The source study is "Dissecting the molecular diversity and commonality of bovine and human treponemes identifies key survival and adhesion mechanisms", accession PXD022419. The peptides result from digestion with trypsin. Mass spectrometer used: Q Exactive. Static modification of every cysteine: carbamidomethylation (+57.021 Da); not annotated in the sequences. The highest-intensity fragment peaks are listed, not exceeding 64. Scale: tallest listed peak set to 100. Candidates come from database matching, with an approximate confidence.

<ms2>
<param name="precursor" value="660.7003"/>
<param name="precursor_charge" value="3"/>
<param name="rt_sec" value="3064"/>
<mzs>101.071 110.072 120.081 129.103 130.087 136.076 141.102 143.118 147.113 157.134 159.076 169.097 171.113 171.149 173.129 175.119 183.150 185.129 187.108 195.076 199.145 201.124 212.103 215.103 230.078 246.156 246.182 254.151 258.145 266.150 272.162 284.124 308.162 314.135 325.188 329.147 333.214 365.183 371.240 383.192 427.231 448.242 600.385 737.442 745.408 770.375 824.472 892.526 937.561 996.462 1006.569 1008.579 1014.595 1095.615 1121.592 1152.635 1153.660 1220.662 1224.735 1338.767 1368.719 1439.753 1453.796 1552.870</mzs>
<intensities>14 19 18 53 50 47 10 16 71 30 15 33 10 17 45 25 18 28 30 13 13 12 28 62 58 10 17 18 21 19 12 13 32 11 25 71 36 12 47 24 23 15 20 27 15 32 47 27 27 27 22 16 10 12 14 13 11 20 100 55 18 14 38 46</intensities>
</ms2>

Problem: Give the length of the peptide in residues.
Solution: Length: 21 residues.

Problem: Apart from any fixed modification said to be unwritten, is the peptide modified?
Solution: Nope.

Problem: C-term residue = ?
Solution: Residue: arginine (R).

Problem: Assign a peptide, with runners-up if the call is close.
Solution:
1. LASAVVADTGSALSHAAIVAR (99%)

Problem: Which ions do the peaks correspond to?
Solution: 824.472 (y8); 157.134 (a2); 185.129 (b2); 737.442 (y7); 937.561 (y9); 175.119 (y1); 325.188 (b4-H2O); 258.145 (SAV internal); 600.385 (y6); 110.072 (Imm-H); 1368.719 (y14); 254.151 (b3-H2O); 1008.579 (y10); 1439.753 (y15); 1152.635 (y12); 272.162 (b3); 1095.615 (y11); 246.156 (y2)

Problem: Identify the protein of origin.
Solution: Phosphoenolpyruvate synthase (HMPREF9195_01206, A0AA87NR05, Treponema medium), residues 771 to 791.

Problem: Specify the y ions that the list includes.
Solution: y1, y2, y6, y7, y8, y9, y10, y11, y12, y14 and y15.